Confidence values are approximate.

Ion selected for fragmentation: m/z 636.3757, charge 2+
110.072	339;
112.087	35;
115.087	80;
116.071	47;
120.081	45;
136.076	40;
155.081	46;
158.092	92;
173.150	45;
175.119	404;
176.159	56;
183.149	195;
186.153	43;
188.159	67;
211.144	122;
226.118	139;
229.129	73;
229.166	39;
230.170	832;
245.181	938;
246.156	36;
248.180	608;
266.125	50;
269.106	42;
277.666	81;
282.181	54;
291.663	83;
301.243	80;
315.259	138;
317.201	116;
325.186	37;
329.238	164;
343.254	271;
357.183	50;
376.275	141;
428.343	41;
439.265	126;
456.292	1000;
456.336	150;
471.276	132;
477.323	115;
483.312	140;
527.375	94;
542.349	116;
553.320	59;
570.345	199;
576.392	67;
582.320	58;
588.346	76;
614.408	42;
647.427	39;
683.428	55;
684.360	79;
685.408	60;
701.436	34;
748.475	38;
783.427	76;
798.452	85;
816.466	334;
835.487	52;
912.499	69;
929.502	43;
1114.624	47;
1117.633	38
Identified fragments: 112.087 [imm(R-NH3)] | 158.092 [y1-NH3] | 175.119 [y1] | 229.129 [y2-NH3] | 230.170 [cleaved tag] | 246.156 [y2] | 282.181 [int PLA] | 315.259 [a1] | 343.254 [b1] | 428.343 [a2] | 439.265 [y4-NH3] | 456.292 [y4] | 456.336 [b2] | 527.375 [b3] | 614.408 [b4] | 683.428 [b5-H2O] | 701.436 [b5] | 798.452 [b6-H2O] | 816.466 [b6] | 929.502 [y9]
Potential peptides:
* (tmt)-LLASSDPLAR | almost certain
PTMs: a TMT 6/10/11-plex tag on the N-terminus
Calculated mass: 1270.7448 Da
Precursor error: -6.2 ppm
Backbone bonds with an ion: 8 of 9
Protein match: Mannose-6-phosphate isomerase (MPI, A0A9L0S621)
Location: 74-83
Order not shown by the fragments: P7-L8
Another precursor seems to contribute: (tmt)-SPGVIDNPLVMHQLR, charge 3, m/z 635.69; its peaks: 471.276 [b3] | 553.320 [y4] | 570.345 [b4] | 684.360 [y5] | 783.427 [y6] | 912.499 [b7]

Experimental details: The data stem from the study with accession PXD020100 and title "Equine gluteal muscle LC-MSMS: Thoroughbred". The sample analysed here came from Equus caballus. Sample conditions: strain: Thoroughbred; material: gluteus medius muscle; mixed groups: 5 RER-susceptible and 5 control horses in one TMT11 multiplex. Proteolysis: trypsin. The instrument used was Q Exactive HF.